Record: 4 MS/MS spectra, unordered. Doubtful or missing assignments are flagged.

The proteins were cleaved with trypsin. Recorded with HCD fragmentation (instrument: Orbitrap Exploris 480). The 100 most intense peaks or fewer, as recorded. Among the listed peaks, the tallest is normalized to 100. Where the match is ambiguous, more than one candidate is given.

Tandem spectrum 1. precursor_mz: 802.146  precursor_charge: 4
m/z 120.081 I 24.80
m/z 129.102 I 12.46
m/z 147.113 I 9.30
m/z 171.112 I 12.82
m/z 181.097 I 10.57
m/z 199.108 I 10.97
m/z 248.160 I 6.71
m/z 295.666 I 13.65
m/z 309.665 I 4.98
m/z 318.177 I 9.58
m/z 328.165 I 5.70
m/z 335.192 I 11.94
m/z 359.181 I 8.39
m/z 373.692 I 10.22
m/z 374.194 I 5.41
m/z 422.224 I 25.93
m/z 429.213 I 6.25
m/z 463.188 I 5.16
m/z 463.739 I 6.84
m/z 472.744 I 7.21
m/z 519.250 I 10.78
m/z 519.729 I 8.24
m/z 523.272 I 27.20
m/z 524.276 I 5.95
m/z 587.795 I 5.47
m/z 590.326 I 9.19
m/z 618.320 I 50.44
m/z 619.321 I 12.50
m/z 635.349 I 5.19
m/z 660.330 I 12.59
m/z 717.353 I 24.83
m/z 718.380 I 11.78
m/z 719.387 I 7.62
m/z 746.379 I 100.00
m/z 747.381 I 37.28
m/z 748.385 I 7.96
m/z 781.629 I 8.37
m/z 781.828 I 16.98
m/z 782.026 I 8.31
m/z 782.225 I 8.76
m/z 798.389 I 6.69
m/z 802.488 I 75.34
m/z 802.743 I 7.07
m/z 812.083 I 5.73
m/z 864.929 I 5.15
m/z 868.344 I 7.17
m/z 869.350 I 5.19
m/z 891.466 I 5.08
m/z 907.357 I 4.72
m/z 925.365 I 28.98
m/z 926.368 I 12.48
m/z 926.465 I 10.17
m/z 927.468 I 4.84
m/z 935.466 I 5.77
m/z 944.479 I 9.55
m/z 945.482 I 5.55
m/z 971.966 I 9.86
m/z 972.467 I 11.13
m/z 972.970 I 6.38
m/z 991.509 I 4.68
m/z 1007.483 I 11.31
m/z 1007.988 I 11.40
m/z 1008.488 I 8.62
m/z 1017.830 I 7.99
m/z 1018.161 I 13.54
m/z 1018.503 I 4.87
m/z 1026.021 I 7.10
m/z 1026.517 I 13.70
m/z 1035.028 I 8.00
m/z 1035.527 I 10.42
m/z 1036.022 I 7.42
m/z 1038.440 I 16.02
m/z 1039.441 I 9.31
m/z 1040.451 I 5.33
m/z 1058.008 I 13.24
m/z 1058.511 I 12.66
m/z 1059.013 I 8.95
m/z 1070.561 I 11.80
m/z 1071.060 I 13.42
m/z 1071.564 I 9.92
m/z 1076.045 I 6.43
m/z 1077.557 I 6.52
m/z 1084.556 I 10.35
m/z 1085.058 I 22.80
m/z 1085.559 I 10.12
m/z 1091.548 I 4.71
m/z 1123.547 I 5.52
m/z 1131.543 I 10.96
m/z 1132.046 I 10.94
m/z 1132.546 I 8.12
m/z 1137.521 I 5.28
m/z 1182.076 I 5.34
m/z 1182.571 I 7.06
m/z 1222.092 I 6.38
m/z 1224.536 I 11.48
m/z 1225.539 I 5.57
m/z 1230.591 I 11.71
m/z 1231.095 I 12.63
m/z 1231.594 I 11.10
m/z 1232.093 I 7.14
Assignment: SSRTSVQPTFTASQYRALSVLGC[Trioxidation]GHTSSTK (90%)
Matched peaks: y1 at 147.11 | y2 at 248.16 | y3 at 335.19 | y4 at 422.22 | y5 at 523.27 | y6 at 660.33 | y7 at 717.35 | y7++ at 359.18 | y8 at 868.34 | y9 at 925.37 | y9++ at 463.19 | y10 at 1038.44 | y10++ at 519.73 | y11 at 1137.52 | y18++ at 971.97 | y19++ at 1007.48 | y20++ at 1058.01 | y21++ at 1131.54 | y22++ at 1182.08 | y23++ at 1230.59 | b5 at 519.25 | b6 at 618.32 | b6++ at 309.67 | b7 at 746.38 | b7++ at 373.69 | b9 at 944.48 | b9++ at 472.74 | b10 at 1091.55 | b18++ at 991.51 | b19++ at 1035.03 | b20++ at 1084.56 | y1-H2O at 129.10 | y9-H2O at 907.36 | b9-H2O at 926.47 | b9-H2O++ at 463.74 | b11-H2O++ at 587.80 | b19-H2O++ at 1026.02 | b19-NH3++ at 1026.52 | b20-NH3++ at 1076.05 | a6 at 590.33 | a7 at 718.38 | int. LG at 171.11 | int. PT-H2O at 181.10 | int. PT at 199.11 | imm F at 120.08 | b7++ isotope at 374.19 | y5 isotope at 524.28 | b6 isotope at 619.32 | a7 isotope at 719.39 | b7 isotope at 747.38 | b7 2nd isotope at 748.39 | y8 isotope at 869.35 | y9 isotope at 926.37 | b9-H2O isotope at 927.47 | b9 isotope at 945.48 | y18++ isotope at 972.47 | y18++ 2nd isotope at 972.97 | y19++ isotope at 1007.99 | y19++ 2nd isotope at 1008.49 | b19++ isotope at 1035.53 | b19++ 2nd isotope at 1036.02 | y10 isotope at 1039.44 | y10 2nd isotope at 1040.45 | y20++ isotope at 1058.51 | y20++ 2nd isotope at 1059.01 | b20++ isotope at 1085.06 | b20++ 2nd isotope at 1085.56 | y21++ isotope at 1132.05 | y21++ 2nd isotope at 1132.55 | y22++ isotope at 1182.57 | y23++ isotope at 1231.10 | y23++ 2nd isotope at 1231.59 | y23++ 3rd isotope at 1232.09

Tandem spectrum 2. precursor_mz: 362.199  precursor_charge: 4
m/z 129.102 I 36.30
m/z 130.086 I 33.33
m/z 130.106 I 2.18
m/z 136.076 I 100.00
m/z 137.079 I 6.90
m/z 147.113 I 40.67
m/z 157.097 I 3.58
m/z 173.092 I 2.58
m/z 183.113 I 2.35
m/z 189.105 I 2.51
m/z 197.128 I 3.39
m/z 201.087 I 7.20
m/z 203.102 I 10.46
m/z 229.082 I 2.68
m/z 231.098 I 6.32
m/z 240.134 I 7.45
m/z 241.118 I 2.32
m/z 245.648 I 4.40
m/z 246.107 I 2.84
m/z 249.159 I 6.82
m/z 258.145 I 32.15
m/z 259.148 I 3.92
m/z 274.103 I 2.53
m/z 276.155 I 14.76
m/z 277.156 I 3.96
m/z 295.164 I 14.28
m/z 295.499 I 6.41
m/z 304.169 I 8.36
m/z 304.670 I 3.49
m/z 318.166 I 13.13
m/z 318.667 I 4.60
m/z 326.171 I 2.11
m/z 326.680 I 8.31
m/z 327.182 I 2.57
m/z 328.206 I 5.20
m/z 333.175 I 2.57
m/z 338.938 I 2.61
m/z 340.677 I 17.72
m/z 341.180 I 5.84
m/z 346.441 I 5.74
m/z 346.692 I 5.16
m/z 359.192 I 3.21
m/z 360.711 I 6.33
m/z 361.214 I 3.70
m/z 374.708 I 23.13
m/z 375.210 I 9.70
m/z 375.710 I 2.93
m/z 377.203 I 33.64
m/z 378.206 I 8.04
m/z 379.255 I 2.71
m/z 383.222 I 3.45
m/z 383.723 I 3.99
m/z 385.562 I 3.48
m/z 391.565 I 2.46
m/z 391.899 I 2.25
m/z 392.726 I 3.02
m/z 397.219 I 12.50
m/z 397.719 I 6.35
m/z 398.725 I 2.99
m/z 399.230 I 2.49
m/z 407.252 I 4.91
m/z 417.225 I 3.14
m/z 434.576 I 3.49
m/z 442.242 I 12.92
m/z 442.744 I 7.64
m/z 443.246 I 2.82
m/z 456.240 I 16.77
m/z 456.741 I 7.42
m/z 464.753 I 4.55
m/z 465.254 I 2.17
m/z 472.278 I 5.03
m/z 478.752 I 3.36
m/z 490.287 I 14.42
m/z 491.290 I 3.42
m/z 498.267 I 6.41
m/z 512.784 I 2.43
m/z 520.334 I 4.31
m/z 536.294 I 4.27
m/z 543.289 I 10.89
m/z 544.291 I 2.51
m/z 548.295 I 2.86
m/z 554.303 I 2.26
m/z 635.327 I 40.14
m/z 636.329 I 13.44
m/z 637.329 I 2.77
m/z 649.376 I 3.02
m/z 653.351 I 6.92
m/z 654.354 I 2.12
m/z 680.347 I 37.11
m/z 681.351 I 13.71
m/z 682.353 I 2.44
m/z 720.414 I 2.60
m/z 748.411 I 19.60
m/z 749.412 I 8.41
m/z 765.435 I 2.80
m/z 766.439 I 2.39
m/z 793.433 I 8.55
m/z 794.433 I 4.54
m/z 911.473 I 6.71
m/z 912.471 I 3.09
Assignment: [Carbamidomethyl]-SELRHLYLTEK (90%)
Matched peaks: y1 at 147.11 | y2 at 276.16 | y3 at 377.20 | y3++ at 189.11 | y4 at 490.29 | y4++ at 245.65 | y5 at 653.35 | y6++ at 383.72 | y9+++ at 391.57 | y10+++ at 434.58 | b2 at 274.10 | b4 at 543.29 | b5 at 680.35 | b5++ at 340.68 | b6 at 793.43 | b6++ at 397.22 | b7++ at 478.75 | y1-H2O at 129.10 | y1-NH3 at 130.09 | y2-H2O at 258.15 | y4-H2O at 472.28 | a2 at 246.11 | a3 at 359.19 | a6 at 765.44 | int. TE-CO at 203.10 | int. TE at 231.10 | int. LY-CO at 249.16 | int. LY at 277.16 | int. LRH at 407.25 | int. LRHL at 520.33 | int. ELRH at 536.29 | imm Y at 136.08 | y1-H2O isotope at 130.11 | imm Y isotope at 137.08 | y2-H2O isotope at 259.15 | b5++ isotope at 341.18 | y3 isotope at 378.21 | y9+++ isotope at 391.90 | b6++ isotope at 397.72 | y4 isotope at 491.29 | b4 isotope at 544.29 | y5 isotope at 654.35 | b5 isotope at 681.35 | b5 2nd isotope at 682.35 | a6 isotope at 766.44 | b6 isotope at 794.43

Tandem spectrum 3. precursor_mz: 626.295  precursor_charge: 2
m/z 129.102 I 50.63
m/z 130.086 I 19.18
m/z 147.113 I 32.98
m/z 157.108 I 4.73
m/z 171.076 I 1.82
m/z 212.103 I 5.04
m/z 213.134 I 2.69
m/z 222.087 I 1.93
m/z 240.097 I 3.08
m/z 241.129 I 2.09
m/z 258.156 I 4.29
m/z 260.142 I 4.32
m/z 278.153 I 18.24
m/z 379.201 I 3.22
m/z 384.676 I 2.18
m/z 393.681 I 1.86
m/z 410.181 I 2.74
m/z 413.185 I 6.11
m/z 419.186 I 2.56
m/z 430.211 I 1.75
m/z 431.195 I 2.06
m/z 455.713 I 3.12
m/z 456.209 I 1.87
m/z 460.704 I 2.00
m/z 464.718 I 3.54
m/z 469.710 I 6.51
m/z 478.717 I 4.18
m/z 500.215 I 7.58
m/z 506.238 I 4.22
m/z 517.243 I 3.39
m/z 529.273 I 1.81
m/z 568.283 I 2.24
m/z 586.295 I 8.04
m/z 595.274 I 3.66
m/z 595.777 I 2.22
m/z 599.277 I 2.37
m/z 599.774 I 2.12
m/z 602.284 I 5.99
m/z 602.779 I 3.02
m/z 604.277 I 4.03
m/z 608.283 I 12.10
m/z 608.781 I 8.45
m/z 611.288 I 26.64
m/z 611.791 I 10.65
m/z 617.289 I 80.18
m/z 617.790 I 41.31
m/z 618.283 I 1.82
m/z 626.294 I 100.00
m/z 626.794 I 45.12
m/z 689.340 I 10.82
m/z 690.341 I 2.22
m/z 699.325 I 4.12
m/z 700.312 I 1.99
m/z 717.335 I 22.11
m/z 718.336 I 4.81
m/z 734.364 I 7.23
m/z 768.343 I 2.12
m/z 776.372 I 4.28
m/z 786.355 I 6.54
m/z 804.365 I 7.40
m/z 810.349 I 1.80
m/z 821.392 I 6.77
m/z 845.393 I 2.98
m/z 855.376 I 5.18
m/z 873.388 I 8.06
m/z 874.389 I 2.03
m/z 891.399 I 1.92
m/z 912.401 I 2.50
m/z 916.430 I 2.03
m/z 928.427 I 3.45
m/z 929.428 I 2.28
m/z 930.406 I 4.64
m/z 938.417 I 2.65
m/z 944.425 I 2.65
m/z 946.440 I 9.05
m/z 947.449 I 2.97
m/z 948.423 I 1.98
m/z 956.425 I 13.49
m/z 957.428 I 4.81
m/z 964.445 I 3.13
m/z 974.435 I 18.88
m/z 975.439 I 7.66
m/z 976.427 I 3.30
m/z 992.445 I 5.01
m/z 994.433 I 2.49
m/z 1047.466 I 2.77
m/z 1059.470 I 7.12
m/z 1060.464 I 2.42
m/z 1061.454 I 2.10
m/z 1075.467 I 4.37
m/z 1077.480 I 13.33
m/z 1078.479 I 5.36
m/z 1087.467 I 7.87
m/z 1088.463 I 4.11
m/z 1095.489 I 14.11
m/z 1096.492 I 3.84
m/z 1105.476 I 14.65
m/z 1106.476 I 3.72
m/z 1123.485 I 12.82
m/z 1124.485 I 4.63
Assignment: unknown

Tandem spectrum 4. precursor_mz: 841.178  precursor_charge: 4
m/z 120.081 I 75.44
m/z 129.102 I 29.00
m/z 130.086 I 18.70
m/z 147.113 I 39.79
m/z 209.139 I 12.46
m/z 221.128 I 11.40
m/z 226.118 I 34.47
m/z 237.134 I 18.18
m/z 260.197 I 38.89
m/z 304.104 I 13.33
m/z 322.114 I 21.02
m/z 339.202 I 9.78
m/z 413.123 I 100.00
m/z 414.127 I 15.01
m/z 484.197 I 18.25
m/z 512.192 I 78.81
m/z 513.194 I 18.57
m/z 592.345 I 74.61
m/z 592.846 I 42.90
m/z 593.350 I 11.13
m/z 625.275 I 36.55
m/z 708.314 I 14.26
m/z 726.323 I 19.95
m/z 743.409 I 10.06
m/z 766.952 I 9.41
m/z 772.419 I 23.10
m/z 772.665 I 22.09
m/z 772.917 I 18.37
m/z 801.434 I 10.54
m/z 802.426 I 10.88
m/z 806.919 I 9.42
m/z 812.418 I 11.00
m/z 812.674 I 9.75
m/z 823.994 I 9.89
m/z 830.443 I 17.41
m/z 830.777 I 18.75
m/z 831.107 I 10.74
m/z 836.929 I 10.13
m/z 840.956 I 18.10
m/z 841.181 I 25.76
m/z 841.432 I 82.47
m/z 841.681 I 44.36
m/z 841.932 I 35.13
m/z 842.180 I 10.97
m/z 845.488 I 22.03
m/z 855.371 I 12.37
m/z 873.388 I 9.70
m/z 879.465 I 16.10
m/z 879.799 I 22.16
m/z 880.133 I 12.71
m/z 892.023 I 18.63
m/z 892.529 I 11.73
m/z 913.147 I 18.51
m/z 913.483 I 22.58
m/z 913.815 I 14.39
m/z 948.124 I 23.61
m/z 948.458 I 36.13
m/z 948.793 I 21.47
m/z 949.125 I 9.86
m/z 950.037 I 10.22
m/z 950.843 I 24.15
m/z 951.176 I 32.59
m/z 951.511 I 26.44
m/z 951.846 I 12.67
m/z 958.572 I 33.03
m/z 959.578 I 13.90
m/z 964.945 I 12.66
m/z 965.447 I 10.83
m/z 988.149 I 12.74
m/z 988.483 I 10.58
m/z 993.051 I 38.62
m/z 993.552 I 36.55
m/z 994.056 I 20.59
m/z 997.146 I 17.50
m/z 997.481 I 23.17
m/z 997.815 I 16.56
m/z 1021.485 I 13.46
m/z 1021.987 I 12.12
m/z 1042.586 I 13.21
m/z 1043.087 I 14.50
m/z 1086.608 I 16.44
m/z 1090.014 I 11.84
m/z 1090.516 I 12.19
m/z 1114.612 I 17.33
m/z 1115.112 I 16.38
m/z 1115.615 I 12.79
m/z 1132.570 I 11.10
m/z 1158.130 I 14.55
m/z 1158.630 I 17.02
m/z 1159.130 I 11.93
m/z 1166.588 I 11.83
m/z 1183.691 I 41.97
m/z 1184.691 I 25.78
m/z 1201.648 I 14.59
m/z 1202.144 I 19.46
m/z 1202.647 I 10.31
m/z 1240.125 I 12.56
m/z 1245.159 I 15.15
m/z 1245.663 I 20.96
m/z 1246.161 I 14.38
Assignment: DC[Carbamidomethyl]HVLTFSSSGSVSDHLVLHPQLAT[Dehydrated]GNFIIK (80%)
Matched peaks: y1 at 147.11 | y2 at 260.20 | y8 at 845.49 | y9 at 958.57 | y11 at 1183.69 | y11++ at 592.35 | y14++ at 766.95 | y16++ at 892.02 | y18++ at 993.05 | y19++ at 1042.59 | y21++ at 1114.61 | y21+++ at 743.41 | y22++ at 1158.13 | y22+++ at 772.42 | y23++ at 1201.65 | y23+++ at 801.43 | y24++ at 1245.16 | y24+++ at 830.44 | y25+++ at 879.47 | y26+++ at 913.15 | y27+++ at 950.84 | y30++++ at 812.42 | b3 at 413.12 | b4 at 512.19 | b5 at 625.28 | b6 at 726.32 | b7 at 873.39 | b18++ at 964.95 | b19++ at 1021.49 | b20++ at 1090.01 | b27+++ at 948.12 | b28+++ at 997.15 | y1-H2O at 129.10 | y1-NH3 at 130.09 | b6-H2O at 708.31 | a4 at 484.20 | parent-NH3++++ at 836.93 | parent++++ at 841.18 | int. HV-CO at 209.14 | int. PQ at 226.12 | int. HV at 237.13 | int. PQL at 339.20 | imm F at 120.08 | b3 isotope at 414.13 | b4 isotope at 513.19 | y11++ isotope at 592.85 | y11++ 2nd isotope at 593.35 | y30++++ isotope at 812.67 | y24+++ isotope at 830.78 | y24+++ 2nd isotope at 831.11 | parent++++ isotope at 841.43 | parent++++ 2nd isotope at 841.68 | parent++++ 3rd isotope at 841.93 | y25+++ isotope at 879.80 | y25+++ 2nd isotope at 880.13 | y16++ isotope at 892.53 | y26+++ isotope at 913.48 | y26+++ 2nd isotope at 913.82 | b27+++ isotope at 948.46 | b27+++ 2nd isotope at 948.79 | b27+++ 3rd isotope at 949.13 | y27+++ isotope at 951.18 | y27+++ 2nd isotope at 951.51 | y27+++ 3rd isotope at 951.85 | y9 isotope at 959.58 | b18++ isotope at 965.45 | y18++ isotope at 993.55 | y18++ 2nd isotope at 994.06 | b28+++ isotope at 997.48 | b28+++ 2nd isotope at 997.82 | b19++ isotope at 1021.99 | y19++ isotope at 1043.09 | b20++ isotope at 1090.52 | y21++ isotope at 1115.11 | y21++ 2nd isotope at 1115.62 | y22++ isotope at 1158.63 | y22++ 2nd isotope at 1159.13 | y11 isotope at 1184.69 | y23++ isotope at 1202.14 | y23++ 2nd isotope at 1202.65 | y24++ isotope at 1245.66 | y24++ 2nd isotope at 1246.16